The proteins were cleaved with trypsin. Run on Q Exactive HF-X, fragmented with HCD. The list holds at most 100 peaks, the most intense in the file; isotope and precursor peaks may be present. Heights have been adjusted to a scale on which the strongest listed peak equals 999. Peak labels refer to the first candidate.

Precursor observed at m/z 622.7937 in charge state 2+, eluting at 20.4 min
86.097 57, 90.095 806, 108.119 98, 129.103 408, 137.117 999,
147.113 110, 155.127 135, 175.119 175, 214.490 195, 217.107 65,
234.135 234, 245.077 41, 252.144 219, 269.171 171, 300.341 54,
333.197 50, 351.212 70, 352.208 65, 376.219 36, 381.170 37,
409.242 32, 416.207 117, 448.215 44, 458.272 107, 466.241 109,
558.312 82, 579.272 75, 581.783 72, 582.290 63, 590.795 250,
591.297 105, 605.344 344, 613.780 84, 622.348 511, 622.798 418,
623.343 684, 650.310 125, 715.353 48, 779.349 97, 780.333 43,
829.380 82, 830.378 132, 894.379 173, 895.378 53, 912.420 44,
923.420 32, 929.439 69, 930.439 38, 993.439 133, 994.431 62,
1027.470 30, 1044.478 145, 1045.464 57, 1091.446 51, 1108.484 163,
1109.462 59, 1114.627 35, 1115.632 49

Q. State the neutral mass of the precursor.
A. Neutral mass = 2 × (m/z − 1.00728) = 1243.573 Da.

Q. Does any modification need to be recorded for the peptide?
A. Yes. Present: a heavy SILAC label on K1, oxidation on M8 and a heavy SILAC label on K10.

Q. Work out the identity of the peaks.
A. y1 155.127 | y2 269.171 | y3 416.207 | y4 579.272 | y5 650.310 | y6 779.349 | y7 894.379 | y8 993.439 | y9 1108.484 | b2 252.144 | b3 351.212 | b4 466.241 | b7 829.380 | y1-H2O 137.117 | y3-CH4SO 352.208 | y6-CH4SO 715.353 | y6-H2O 2+ 381.170 | y7-CH4SO 830.378 | y9-CH4SO 1044.478 | y9-NH3 1091.446 | b2-H2O 234.135 | b3-H2O 333.197 | b8-CH4SO 912.420 | precursor-CH4SO 2+ 590.795 | precursor 2+ 622.798 | precursor-CH4SO 2+ 13C 591.297 | y7 13C 895.378

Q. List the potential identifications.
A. K[Label:13C(6)15N(2)]DVDEAYM[Oxidation]NK[Label:13C(6)15N(2)] [confident, 99%]

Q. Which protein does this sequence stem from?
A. Keratin, type II cytoskeletal 8 (Krt8, P11679), residues 204 to 213.